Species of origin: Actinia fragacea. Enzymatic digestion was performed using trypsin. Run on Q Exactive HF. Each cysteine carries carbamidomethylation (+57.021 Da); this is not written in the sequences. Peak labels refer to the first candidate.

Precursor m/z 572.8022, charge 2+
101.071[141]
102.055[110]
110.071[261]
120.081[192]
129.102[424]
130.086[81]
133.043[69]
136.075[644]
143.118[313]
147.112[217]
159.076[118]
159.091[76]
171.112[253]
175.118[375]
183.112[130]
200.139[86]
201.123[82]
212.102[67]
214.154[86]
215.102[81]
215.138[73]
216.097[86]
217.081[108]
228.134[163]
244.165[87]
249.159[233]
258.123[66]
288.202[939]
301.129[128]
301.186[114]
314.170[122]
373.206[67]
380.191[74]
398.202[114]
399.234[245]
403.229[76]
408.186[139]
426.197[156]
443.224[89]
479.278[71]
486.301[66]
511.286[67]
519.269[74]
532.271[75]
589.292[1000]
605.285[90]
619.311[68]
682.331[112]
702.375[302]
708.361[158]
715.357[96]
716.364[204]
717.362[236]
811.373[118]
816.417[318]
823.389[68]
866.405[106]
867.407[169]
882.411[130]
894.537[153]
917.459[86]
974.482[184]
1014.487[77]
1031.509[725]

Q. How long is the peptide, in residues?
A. The peptide has 11 residues.

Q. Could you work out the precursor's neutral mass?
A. Mass (neutral) 1143.590 Da, computed as (m/z − 1.00728) × 2.

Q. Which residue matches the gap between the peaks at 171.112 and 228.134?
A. The difference is 57.022, which corresponds to glycine (G), residue mass 57.021.

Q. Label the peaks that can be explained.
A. y5 589.292, y2 288.202, y10 1031.509, y1 175.118, y7 816.417, a2 143.118, y6 702.375, b2 171.112, y9 974.482, b3 228.134, b5-NH3 426.197, int GT 159.076, Imm-E 102.055, b5 443.224, y8 917.459, a3 200.139, int TN 216.097, y10-NH3 1014.487, y3 403.229, y4 532.271

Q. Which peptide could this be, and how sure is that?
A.
#1 IGGTNIGEDIR (very strong)

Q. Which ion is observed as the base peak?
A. That's y5 at m/z 589.292, in other words the last 5 residues (GEDIR), charge 1+.

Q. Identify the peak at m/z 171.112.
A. m/z 171.112, ion b2, the first 2 residues (IG), charge 1+.

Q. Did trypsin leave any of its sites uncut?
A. The peptide contains none.

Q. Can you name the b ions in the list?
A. b2, b3 and b5.